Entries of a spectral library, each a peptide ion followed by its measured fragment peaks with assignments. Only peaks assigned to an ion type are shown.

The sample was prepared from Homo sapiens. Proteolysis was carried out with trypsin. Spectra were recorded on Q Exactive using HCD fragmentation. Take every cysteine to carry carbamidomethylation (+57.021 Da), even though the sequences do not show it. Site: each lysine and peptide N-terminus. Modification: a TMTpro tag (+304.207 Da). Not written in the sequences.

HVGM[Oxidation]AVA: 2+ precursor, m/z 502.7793
pico m/z 110.07, int. 205 (imm. H)
pico m/z 171.11, int. 43 (y(2)-H2O)
pico m/z 189.12, int. 55 (y(2))
pico m/z 276.10, int. 75 (internal GM[Oxidation]A)
pico m/z 304.13, int. 32 (internal VGM[Oxidation])
pico m/z 305.21, int. 77 (cleaved tag)
pico m/z 318.15, int. 17 (internal M[Oxidation]AV)
pico m/z 364.20, int. 12 (b(4)-H2O(2+))
pico m/z 373.20, int. 999 (b(4)(2+))
pico m/z 375.17, int. 26 (internal VGM[Oxidation]A)
pico m/z 408.72, int. 162 (b(5)(2+))
pico m/z 414.28, int. 208 (a(1))
pico m/z 442.27, int. 888 (b(1))
pico m/z 470.78, int. 18 (parent-CH4SO(2+))
pico m/z 513.35, int. 54 (a(2))
pico m/z 541.34, int. 124 (b(2))
pico m/z 598.36, int. 186 (b(3))
pico m/z 681.40, int. 73 (b(4)-CH4SO)
pico m/z 745.40, int. 34 (b(4))
pico m/z 752.44, int. 42 (b(5)-CH4SO)
pico m/z 816.43, int. 22 (b(5))
How sure: good

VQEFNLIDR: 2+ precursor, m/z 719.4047
pico m/z 101.07, int. 69 (imm. Q)
pico m/z 102.06, int. 65 (imm. E)
pico m/z 112.09, int. 97 (imm. R-NH3)
pico m/z 120.08, int. 564 (imm. F)
pico m/z 157.11, int. 32 (y(1)-H2O)
pico m/z 158.09, int. 117 (y(1)-NH3)
pico m/z 175.12, int. 999 (y(1))
pico m/z 273.12, int. 104 (y(2)-NH3)
pico m/z 290.15, int. 50 (y(2))
pico m/z 305.21, int. 221 (cleaved tag)
pico m/z 375.20, int. 40 (internal FNL)
pico m/z 376.29, int. 94 (a(1))
pico m/z 403.23, int. 31 (y(3))
pico m/z 404.28, int. 157 (b(1))
pico m/z 516.31, int. 41 (y(4))
pico m/z 532.34, int. 86 (b(2))
pico m/z 613.33, int. 54 (y(5)-NH3)
pico m/z 661.38, int. 144 (b(3))
pico m/z 777.43, int. 130 (y(6))
pico m/z 808.45, int. 56 (b(4))
pico m/z 906.47, int. 32 (y(7))
pico m/z 922.50, int. 119 (b(5))
pico m/z 1017.50, int. 33 (y(8)-NH3)
pico m/z 1034.52, int. 77 (y(8))
pico m/z 1035.57, int. 39 (b(6))
pico m/z 1263.68, int. 145 (b(8))
pico m/z 1264.68, int. 155 (b(8) isotope)
How sure: firm

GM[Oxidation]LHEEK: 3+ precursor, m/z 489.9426
pico m/z 102.06, int. 28 (imm. E)
pico m/z 110.07, int. 999 (imm. H)
pico m/z 305.21, int. 97 (cleaved tag)
pico m/z 362.24, int. 145 (b(1))
pico m/z 380.21, int. 18 (b(4)(2+))
pico m/z 423.74, int. 57 (y(4)(2+))
pico m/z 445.27, int. 197 (b(2)-CH4SO)
pico m/z 451.32, int. 206 (y(1))
pico m/z 509.27, int. 141 (b(2))
pico m/z 558.36, int. 234 (b(3)-CH4SO)
pico m/z 562.35, int. 29 (y(2)-H2O)
pico m/z 580.36, int. 143 (y(2))
pico m/z 594.36, int. 70 (a(3))
pico m/z 622.35, int. 102 (b(3))
pico m/z 691.40, int. 35 (y(3)-H2O)
pico m/z 695.42, int. 31 (b(4)-CH4SO)
pico m/z 709.41, int. 182 (y(3))
pico m/z 846.46, int. 40 (y(4))
pico m/z 1089.56, int. 20 (y(6)-NH3)
How sure: firm

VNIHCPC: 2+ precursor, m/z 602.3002
pico m/z 110.07, int. 999 (imm. H)
pico m/z 179.05, int. 354 (y(1))
pico m/z 251.15, int. 14 (internal IH)
pico m/z 258.09, int. 33 (y(2)-H2O)
pico m/z 270.10, int. 26 (internal HC-CO)
pico m/z 276.10, int. 637 (y(2))
pico m/z 298.10, int. 81 (internal HC)
pico m/z 305.21, int. 65 (cleaved tag)
pico m/z 365.19, int. 17 (internal NIH)
pico m/z 376.29, int. 61 (a(1))
pico m/z 384.74, int. 68 (b(4)(2+))
pico m/z 404.28, int. 191 (b(1))
pico m/z 411.18, int. 13 (internal IHC)
pico m/z 418.12, int. 60 (y(3)-H2O)
pico m/z 436.13, int. 88 (y(3))
pico m/z 456.24, int. 11 (b(5)-NH3(2+))
pico m/z 464.75, int. 15 (b(5)(2+))
pico m/z 490.33, int. 49 (a(2))
pico m/z 518.33, int. 682 (b(2))
pico m/z 573.19, int. 23 (y(4))
pico m/z 631.41, int. 653 (b(3))
pico m/z 740.47, int. 82 (a(4))
pico m/z 768.47, int. 86 (b(4))
How sure: firm

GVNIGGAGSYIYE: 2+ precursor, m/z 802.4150
pico m/z 102.06, int. 33 (imm. E)
pico m/z 136.08, int. 999 (imm. Y)
pico m/z 145.06, int. 21 (internal GS)
pico m/z 148.06, int. 66 (y(1))
pico m/z 186.09, int. 32 (internal GGA)
pico m/z 198.09, int. 52 (internal AGS-H2O)
pico m/z 216.10, int. 23 (internal AGS)
pico m/z 223.11, int. 25 (internal SY-CO)
pico m/z 228.13, int. 30 (internal NI)
pico m/z 243.11, int. 22 (internal GGAG)
pico m/z 249.16, int. 119 (internal YI-CO)
pico m/z 251.10, int. 18 (internal SY)
pico m/z 277.15, int. 37 (internal YI)
pico m/z 290.11, int. 28 (internal GSY-H2O)
pico m/z 305.21, int. 60 (cleaved tag)
pico m/z 308.12, int. 17 (internal GSY)
pico m/z 311.12, int. 191 (y(2))
pico m/z 362.24, int. 89 (b(1))
pico m/z 433.31, int. 49 (a(2))
pico m/z 461.30, int. 116 (b(2))
pico m/z 547.35, int. 31 (a(3))
pico m/z 575.35, int. 539 (b(3))
pico m/z 660.44, int. 76 (a(4))
pico m/z 688.43, int. 267 (b(4))
pico m/z 745.45, int. 181 (b(5))
pico m/z 785.45, int. 22 (b(6)-NH3)
pico m/z 845.52, int. 35 (a(7))
pico m/z 873.51, int. 100 (b(7))
pico m/z 930.53, int. 73 (b(8))
pico m/z 989.57, int. 37 (a(9))
pico m/z 999.55, int. 240 (b(9)-H2O)
pico m/z 1017.56, int. 120 (b(9))
pico m/z 1152.63, int. 47 (a(10))
pico m/z 1162.62, int. 32 (b(10)-H2O)
pico m/z 1180.63, int. 41 (b(10))
How sure: firm